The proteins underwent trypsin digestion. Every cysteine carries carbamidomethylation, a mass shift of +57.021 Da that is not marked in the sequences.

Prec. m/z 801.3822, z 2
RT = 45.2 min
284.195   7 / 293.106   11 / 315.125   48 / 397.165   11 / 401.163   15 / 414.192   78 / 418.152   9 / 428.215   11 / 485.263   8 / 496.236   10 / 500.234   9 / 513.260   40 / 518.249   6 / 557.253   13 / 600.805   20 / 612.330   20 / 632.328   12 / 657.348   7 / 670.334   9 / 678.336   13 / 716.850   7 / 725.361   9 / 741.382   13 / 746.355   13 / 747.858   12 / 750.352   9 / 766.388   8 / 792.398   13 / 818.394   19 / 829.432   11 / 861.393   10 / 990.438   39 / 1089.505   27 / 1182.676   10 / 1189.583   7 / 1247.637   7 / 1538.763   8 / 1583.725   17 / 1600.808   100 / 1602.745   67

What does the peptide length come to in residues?
Residues: 14.

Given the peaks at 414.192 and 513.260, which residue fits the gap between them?
The gap is 99.068, which matches valine (V), residue mass 99.068.

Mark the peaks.
518.249 y(4), 746.355 y(6), 861.393 y(7), 990.438 y(8), 1089.505 y(9), 315.125 b(3), 414.192 b(4), 513.260 b(5), 612.330 b(6), 741.382 b(7), 500.234 y(4)-H2O, 397.165 b(4)-NH3, 496.236 b(5)-NH3

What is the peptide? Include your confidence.
* NAEVVVEDEVDLDR: almost certain

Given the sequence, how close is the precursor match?
Calculation gives m/z 801.3863, hence an error of -5.1 ppm.

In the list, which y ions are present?
y4, y6, y7, y8 and y9.

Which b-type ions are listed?
b3, b4, b5, b6 and b7.